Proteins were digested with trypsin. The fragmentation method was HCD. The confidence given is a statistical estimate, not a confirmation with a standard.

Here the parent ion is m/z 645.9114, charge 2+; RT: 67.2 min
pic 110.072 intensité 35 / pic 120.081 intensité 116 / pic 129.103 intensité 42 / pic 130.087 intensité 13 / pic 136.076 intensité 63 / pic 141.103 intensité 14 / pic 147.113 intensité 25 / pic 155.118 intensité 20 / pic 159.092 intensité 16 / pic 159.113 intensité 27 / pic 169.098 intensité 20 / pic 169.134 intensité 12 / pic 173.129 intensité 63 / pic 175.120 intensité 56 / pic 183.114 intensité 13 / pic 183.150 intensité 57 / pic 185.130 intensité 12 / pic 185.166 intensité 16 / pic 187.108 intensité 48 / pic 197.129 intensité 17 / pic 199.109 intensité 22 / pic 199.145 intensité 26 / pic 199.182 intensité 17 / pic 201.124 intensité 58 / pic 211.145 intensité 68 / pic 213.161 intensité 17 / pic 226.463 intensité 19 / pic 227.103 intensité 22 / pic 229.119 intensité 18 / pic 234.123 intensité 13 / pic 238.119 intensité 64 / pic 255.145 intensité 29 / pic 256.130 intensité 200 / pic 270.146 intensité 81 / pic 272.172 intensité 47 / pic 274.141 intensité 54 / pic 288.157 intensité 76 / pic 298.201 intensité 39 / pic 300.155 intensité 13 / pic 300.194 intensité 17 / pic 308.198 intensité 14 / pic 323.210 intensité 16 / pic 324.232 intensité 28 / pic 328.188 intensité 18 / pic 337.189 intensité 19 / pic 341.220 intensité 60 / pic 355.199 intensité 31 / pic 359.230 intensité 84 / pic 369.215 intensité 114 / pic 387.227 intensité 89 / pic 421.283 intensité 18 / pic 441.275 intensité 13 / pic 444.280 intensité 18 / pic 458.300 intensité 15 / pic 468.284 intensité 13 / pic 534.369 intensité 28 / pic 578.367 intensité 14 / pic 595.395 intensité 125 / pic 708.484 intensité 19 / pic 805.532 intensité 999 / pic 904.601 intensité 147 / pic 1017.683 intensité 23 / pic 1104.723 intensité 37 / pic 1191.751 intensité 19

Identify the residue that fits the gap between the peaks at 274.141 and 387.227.
For a gap of 113.086, the match is leucine or isoleucine (L/I), with residue mass 113.084.

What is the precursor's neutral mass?
1289.808 Da, which is the difference m/z − 1.00728 multiplied by 2.

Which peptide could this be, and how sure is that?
{"VSSIVPLPLLPR": "very high"}

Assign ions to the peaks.
159.113 (a2), 169.098 (b2-H2O), 169.134 (internal VP-CO), 173.129 (internal SI-CO), 175.120 (y1), 183.114 (internal SI-H2O), 183.150 (internal PL-CO), 185.166 (internal IV-CO), 187.108 (b2), 197.129 (internal VP), 201.124 (internal SI), 211.145 (internal PL), 213.161 (internal IV), 255.145 (y2-NH3), 256.130 (b3-H2O), 270.146 (internal SSI-H2O), 272.172 (y2), 274.141 (b3), 288.157 (internal SSI), 300.194 (internal SIV), 308.198 (internal PLP), 324.232 (internal LPL), 359.230 (a4), 369.215 (b4-H2O), 387.227 (b4), 421.283 (internal PLPL), 468.284 (b5-H2O), 534.369 (internal PLPLL), 578.367 (y5-NH3), 595.395 (y5), 708.484 (y6), 805.532 (y7), 904.601 (y8), 1017.683 (y9), 1104.723 (y10), 1191.751 (y11)

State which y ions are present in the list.
y1, y2, y5, y6, y7, y8, y9, y10 and y11.

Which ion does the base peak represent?
The ion y7 accounts for m/z 805.532: the last 7 residues (PLPLLPR), charge 1+.

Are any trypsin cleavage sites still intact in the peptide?
Missed sites: 0.